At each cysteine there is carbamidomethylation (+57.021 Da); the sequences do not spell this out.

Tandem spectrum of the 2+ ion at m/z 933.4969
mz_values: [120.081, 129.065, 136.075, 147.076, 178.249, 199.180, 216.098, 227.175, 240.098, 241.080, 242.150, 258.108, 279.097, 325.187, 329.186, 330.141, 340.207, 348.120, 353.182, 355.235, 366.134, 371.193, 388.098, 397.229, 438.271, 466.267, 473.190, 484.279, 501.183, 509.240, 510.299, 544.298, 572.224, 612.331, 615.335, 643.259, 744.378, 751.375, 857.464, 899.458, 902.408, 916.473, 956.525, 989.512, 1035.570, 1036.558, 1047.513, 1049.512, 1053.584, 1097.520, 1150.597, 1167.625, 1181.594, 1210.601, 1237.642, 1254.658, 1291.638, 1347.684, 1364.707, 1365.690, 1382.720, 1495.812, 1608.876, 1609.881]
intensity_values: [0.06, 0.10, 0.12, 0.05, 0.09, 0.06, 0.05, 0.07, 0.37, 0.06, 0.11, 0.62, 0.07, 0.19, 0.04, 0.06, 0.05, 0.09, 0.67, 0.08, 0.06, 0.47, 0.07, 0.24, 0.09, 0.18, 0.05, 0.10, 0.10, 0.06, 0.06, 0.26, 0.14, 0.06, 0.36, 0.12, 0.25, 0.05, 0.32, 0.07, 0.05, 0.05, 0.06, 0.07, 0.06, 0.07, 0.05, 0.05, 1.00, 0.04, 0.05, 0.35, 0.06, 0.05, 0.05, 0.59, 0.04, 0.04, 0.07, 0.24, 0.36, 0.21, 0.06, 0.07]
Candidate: EQLLQSNPVLEAFGNAK[Label:13C(6)15N(2)]
Probability: 0.99
Chemical formula: C76[13C]6H132N20[15N]2O27; Error: +1.0 ppm; Share of listed intensity explained: 78%; Cleavages seen: 13 of 16; Neutral mass: 1864.979 Da; Order not fixed by the main ion series: E1-Q2, N15-K17
Fragment matches:
340.207 y3 +NAK[Label:13C(6)15N(2)]
397.229 y4 +G
544.298 y5 +F
615.335 y6 +A
744.378 y7 +E
857.464 y8 +L
956.525 y9 +V
1053.584 y10 +P
1167.625 y11 +N
1254.658 y12 +S
1382.720 y13 +Q
1495.812 y14 +L
1608.876 y15 +L
258.108 b2 +EQ
371.193 b3 +L
484.279 b4 +L
612.331 b5 +Q
1035.570 y10-18
1036.558 y10-17
1150.597 y11-17
1237.642 y12-17
1364.707 y13-18
1365.690 y13-17
240.098 b2-18
241.080 b2-17
353.182 b3-18
466.267 b4-18
199.180 internal LL-28
216.098 internal QS
227.175 internal LL
242.150 internal QL
330.141 internal QSN
355.235 internal QLL
120.081 imm F
1609.881 y15+i

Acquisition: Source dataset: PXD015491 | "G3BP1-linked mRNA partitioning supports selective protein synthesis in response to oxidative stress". Species of origin: Homo sapiens. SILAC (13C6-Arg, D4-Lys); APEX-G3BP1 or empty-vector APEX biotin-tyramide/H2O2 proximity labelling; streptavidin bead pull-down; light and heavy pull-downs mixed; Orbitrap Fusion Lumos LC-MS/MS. Conditions of this sample: strain: PC-3; material: cells; extract: streptavidin pull-down of APEX-biotinylated proteins; silac mix: light empty-vector APEX control and heavy APEX-G3BP1. The proteins were cleaved with trypsin. Instrument: Orbitrap Fusion Lumos; fragmentation: HCD.